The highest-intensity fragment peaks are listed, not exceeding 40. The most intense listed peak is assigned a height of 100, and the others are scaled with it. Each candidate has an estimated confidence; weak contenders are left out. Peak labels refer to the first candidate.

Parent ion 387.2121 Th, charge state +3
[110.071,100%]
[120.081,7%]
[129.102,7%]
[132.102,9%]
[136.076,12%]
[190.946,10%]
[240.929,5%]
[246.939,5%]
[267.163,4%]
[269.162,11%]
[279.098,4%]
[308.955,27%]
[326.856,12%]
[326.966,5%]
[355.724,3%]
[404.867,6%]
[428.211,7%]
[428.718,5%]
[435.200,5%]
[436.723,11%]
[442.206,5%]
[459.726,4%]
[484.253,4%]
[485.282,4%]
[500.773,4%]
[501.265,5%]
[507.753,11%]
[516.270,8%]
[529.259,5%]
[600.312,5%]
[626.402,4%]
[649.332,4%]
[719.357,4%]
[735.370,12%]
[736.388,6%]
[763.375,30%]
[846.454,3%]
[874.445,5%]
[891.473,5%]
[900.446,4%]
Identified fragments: 132.102 y1 +I, 269.162 y2 +H, 484.253 y4 +TN, 516.270 y8++, 891.473 b7, 507.753 y8-NH3++, 874.445 b7-NH3, 279.098 internal YD, 435.200 internal YDR, 485.282 internal RITN, 110.071 immonium H, 136.076 immonium Y
Candidate sequences: {"KYDRITNHI": "99%"}
Formula: C51H82N16O15 | Calculated monoisotopic mass: 1158.6146 Da | Mass error: -0.1 ppm | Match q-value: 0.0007 | Taxon: Homo sapiens | Precursor neutral mass: 1158.614 Da

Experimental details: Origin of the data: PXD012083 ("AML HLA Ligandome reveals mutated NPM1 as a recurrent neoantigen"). The sample originates from Homo sapiens. Experimental condition: material: peripheral blood mononuclear cells; clinical group: acute myeloid leukemia; extract: HLA-bound peptides (immunoprecipitation). Protease: none. Fragment ions were generated by HCD.